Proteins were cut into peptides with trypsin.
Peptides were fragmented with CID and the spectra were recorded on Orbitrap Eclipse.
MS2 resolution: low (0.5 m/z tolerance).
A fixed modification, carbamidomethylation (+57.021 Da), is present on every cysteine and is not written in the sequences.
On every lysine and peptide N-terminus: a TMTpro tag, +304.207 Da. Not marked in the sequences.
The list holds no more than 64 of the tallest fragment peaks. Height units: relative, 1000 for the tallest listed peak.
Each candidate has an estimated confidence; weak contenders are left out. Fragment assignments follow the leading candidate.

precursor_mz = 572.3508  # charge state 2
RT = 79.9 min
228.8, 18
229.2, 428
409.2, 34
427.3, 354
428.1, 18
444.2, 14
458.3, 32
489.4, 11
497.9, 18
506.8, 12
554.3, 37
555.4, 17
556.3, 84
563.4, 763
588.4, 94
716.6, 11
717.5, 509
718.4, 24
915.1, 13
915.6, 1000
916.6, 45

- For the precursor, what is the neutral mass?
  It comes to 1142.687 Da, via (m/z − 1.00728) × 2.

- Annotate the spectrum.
  229.2: y2 | 409.2: y4-H2O | 427.3: y4 | 428.1: y4 13C | 556.3: y5 | 563.4: p-H2O++ | 588.4: b3 | 717.5: b4 | 718.4: b4 13C | 915.6: b6 | 916.6: b6 13C

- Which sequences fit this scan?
  IAVEPTPL - 99%

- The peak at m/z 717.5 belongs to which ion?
  It is b4 at m/z 717.5: the first 4 residues (IAVE), charge 1+.

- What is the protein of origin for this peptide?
  Large ribosomal subunit protein uL23 (rplW, A0A291QEF4), residues 33 to 40.

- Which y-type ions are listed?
  y2, y4 and y5.

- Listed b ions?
  b3, b4 and b6.